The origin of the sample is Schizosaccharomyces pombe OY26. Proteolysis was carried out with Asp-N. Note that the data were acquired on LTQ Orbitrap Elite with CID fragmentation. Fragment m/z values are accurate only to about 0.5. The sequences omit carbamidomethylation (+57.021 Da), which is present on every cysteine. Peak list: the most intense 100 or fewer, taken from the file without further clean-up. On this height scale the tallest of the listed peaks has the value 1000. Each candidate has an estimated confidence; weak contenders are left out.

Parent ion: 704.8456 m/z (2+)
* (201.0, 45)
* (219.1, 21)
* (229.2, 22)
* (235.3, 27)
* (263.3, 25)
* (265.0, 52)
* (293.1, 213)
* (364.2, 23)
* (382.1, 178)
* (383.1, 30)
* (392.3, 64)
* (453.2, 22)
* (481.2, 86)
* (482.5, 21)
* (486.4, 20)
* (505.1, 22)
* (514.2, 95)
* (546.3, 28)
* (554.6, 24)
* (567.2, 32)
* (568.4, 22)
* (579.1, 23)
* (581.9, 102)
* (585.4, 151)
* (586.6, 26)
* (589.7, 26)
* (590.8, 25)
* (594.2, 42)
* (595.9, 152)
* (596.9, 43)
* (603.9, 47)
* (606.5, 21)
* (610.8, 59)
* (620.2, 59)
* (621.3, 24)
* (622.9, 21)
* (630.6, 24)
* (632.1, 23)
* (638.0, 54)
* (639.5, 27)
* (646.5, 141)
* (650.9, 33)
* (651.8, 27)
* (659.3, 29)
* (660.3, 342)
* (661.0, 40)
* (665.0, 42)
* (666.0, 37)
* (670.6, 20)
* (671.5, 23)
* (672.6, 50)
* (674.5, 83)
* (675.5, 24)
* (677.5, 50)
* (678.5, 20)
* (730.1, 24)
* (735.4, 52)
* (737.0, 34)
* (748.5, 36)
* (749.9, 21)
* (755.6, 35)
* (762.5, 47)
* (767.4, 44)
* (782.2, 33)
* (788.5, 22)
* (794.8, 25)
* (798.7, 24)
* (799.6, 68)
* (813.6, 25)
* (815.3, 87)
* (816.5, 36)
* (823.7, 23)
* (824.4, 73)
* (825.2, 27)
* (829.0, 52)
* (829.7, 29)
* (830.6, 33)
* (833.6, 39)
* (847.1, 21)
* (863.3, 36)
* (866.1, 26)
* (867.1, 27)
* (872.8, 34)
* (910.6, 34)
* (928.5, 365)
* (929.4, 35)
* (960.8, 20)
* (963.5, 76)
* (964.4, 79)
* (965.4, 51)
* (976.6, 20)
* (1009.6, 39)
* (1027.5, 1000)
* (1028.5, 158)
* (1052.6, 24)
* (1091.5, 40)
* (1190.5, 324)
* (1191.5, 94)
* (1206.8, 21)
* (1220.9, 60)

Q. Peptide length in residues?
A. It has 12 residues.

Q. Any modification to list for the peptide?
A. Negative.

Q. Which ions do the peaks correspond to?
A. 1027.5 b(9)+; 928.5 b(8)+; 660.3 b(11)++; 1190.5 b(10)+; 382.1 y(3)+; 1028.5 b(9)+ isotope; 595.9 b(10)++; 585.4 b(5)+; 581.9 y(10)-H2O++; 514.2 b(9)++; 1191.5 b(10)+ isotope; 815.3 b(7)+; 481.2 y(4)+; 824.4 y(7)+; 594.2 y(5)+; 929.4 b(8)+ isotope; 567.2 b(5)-H2O+; 383.1 y(3)+ isotope; 1052.6 y(9)+; 229.2 b(2)+; 219.1 y(2)+

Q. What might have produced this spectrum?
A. DLKEVDDIVYEA
Match probability: 0.99

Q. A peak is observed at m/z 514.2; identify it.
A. m/z 514.2 is labelled b(9)++, which refers to the first 9 residues (DLKEVDDIV), charge 2+.

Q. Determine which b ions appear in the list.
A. b2, b5, b7, b8, b9, b10 and b11.

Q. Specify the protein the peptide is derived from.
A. Translationally-controlled tumor protein homolog (p23fy, Q10344), residues 19 to 30.

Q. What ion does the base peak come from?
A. The ion observed at m/z 1027.5 is b(9)+. It represents the first 9 residues (DLKEVDDIV), charge 1+.